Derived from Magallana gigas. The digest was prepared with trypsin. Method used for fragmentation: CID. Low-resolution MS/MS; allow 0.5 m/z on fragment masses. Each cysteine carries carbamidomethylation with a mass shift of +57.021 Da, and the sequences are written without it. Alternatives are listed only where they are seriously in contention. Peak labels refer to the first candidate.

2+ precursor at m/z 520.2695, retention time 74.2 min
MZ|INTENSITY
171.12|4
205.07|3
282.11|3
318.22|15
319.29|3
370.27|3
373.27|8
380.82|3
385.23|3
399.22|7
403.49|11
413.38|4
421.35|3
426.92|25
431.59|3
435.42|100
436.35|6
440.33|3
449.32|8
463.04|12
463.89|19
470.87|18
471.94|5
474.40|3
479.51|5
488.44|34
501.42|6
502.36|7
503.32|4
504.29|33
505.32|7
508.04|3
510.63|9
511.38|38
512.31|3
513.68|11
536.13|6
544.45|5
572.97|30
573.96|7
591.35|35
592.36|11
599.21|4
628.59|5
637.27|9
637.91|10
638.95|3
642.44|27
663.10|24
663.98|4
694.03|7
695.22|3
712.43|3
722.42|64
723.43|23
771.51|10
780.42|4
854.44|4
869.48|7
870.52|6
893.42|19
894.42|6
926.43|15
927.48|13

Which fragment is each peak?
504.29	y4
591.35	y5
722.42	y6
869.48	y7
435.42	y7²⁺
926.43	y8
463.89	y8²⁺
171.12	b2
318.22	b3
449.32	b4
536.13	b5
780.42	b7
893.42	b8
511.38	parent-H2O²⁺
505.32	y4 isotope
592.36	y5 isotope
723.43	y6 isotope
894.42	b8 isotope

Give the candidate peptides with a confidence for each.
* LGM[Oxidation]MSPFIK (99%)

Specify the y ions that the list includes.
y4, y5, y6, y7 and y8.